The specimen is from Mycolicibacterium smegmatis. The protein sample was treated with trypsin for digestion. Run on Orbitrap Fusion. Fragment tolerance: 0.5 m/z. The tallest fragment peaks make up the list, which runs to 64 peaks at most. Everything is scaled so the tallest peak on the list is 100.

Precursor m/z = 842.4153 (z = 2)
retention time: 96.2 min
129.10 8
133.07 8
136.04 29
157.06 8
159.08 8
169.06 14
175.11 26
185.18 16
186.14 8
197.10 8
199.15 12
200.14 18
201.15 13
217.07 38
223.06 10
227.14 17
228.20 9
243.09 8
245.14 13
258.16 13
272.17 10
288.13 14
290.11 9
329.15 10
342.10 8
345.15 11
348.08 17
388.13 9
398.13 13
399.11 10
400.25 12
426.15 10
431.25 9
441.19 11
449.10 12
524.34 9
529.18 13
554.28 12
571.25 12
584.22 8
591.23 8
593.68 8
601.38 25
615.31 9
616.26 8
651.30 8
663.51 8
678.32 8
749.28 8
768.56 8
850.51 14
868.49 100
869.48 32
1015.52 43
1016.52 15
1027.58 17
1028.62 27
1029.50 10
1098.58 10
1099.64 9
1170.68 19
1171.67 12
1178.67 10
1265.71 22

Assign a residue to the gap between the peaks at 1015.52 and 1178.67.
The observed gap, 163.15, agrees with the residue mass of tyrosine (Y), 163.06.

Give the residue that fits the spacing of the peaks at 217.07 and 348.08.
The separation is 131.01, consistent with methionine (M) at residue mass 131.04.

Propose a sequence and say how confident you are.
SEMASYFPAVPMVVR
Assignment confidence: firm, 99%

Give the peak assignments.
y(1) +R = 175.11, y(5) = 601.38, y(8) +PAV = 868.49, y(9) +F = 1015.52, y(10) +Y = 1178.67, y(11) +S = 1265.71, b(2) +SE = 217.07, b(3) +M = 348.08, y(1)-H2O = 157.06, y(8)-H2O = 850.51, b(2)-H2O = 199.15, b(6)-H2O = 651.30, Imm-Y = 136.04, y(8)+i = 869.48, y(9)+i = 1016.52

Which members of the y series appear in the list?
y1, y5, y8, y9, y10 and y11.